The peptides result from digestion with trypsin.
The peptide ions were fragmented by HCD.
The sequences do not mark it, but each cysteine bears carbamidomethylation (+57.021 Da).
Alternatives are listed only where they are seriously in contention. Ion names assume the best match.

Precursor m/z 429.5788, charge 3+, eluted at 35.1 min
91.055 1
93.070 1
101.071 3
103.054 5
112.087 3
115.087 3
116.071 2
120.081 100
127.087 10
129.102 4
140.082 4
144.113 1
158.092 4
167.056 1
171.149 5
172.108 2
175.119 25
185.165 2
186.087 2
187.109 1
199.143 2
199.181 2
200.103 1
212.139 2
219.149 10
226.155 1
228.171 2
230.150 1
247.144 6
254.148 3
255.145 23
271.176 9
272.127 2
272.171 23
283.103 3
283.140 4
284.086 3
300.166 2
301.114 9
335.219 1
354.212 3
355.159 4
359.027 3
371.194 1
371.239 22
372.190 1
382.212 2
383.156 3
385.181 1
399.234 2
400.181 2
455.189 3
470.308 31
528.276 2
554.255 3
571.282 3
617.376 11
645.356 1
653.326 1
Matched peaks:
y1 175.12
y2 272.17
y3 371.24
y4 470.31
y5 617.38
b2 271.18
b3 399.23
b5 571.28
y1-NH3 158.09
y2-NH3 255.15
y3-NH3 354.21
b2-NH3 254.15
b2-H2O 2+ 127.09
b5-NH3 554.26
b6-NH3 653.33
int. VV-CO 171.15
int. QG 186.09
int. VV 199.14
int. VF-CO 219.15
int. VF 247.14
int. K[Carbamyl]Q 300.17
int. QGD 301.11
int. QGDV 400.18
Q immonium 101.07
R-NH3 immonium 112.09
F immonium 120.08
Call: VK[Carbamyl]QGDVFVVPR
Estimated confidence: 55%
Next best: [Carbamyl]-VKQGDVFVVPR, 30%